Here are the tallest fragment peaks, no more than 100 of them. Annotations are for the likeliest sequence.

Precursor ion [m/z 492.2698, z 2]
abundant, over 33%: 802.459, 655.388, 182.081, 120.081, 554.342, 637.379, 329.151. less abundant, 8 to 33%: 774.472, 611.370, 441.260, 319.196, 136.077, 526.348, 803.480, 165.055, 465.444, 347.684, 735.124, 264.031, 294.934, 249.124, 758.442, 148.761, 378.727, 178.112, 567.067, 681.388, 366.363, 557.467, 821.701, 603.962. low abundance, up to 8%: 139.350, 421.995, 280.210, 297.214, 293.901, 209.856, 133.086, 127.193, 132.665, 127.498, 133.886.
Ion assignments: 182.081: y1 +Y, 329.151: y2 +F, 441.260: b4, 554.342: b5 +I, 655.388: b6 +T, 802.459: b7 +F, 637.379: b6-H2O, 319.196: b6-H2O(2+), 526.348: a5, 249.124: TF internal, 120.081: immonium F, 136.077: immonium Y
Peptide call: GRINITFY
Probability: 95%
Calculated monoisotopic mass: 982.5236 Da; Mass error: +1.5 ppm; Protein: Cytochrome c oxidase assembly factor 1 (COA1, P40452); Species: Saccharomyces cerevisiae; Peptide ends: one end was not made by the enzyme; Order not fixed by the main ion series: G1-N4

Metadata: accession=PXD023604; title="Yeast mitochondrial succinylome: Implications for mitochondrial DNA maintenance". The sample comes from Saccharomyces cerevisiae. Mitoplast proteins acetone-precipitated, reduced, alkylated, trypsin-digested, oxidised with H2O2, C18 SPE; 5% kept for protein background, 95% enriched with anti-succinyllysine antibody resin; LC-MS/MS on LTQ Orbitrap Elite. Sample details: material: mitochondria (mitoplasts); genotype: wild type; extract: anti-succinyllysine enrichment. Digestion protease: trypsin. Measured on LTQ Orbitrap Elite (HCD).